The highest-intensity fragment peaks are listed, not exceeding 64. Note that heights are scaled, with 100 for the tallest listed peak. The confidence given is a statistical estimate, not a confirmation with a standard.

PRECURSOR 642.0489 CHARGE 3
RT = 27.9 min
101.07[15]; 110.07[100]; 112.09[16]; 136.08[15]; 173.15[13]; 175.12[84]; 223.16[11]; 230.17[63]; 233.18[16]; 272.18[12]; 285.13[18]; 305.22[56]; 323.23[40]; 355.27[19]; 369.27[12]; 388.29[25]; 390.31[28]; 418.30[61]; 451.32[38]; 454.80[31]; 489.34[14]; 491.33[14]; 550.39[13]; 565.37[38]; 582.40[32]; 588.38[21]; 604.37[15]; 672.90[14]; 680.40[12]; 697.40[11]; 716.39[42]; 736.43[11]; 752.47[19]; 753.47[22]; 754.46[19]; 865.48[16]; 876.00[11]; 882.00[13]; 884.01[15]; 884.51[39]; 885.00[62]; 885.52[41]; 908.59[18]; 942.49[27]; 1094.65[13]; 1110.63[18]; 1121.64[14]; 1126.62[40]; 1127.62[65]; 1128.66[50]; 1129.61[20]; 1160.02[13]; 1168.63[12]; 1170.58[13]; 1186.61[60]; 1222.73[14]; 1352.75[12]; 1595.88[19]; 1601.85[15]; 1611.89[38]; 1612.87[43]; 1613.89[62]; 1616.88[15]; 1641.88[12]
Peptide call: (+304.21)-IFHQADTSLK(+304.21)R
Confidence in the match: firm
PTMs: a TMTpro tag on the N-terminus and a TMTpro tag on K10
Elemental formula: C74[13C]14H144N20[15N]4O23
Calculated mass: 1923.1187 Da
Cleavages seen: 5 of 10
Protein match: Long-chain-fatty-acid--CoA ligase 6 (Acsl6, Q91WC3)
Position in protein: 377-387
Precursor neutral mass: 1923.125 Da
Order not shown by the fragments: H3-Q4, A5-D6, T7-K10
Peaks accounted for:
m/z 175.12: y1
m/z 908.59: y5
m/z 454.80: y5^2+
m/z 1094.65: y7
m/z 680.40: y9^2+
m/z 418.30: b1
m/z 565.37: b2
m/z 390.31: a1
m/z 101.07: imm Q
m/z 110.07: imm H
m/z 112.09: imm R-17
m/z 305.22: tag ion

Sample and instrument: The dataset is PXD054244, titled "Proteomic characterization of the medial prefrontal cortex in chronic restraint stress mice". Taxon: Mus musculus. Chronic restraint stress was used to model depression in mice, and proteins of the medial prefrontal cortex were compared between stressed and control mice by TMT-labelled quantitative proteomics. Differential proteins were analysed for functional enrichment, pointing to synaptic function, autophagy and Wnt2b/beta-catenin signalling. The sample: material: medial prefrontal cortex. The proteins underwent trypsin digestion. Acquisition was done on Orbitrap Fusion Lumos.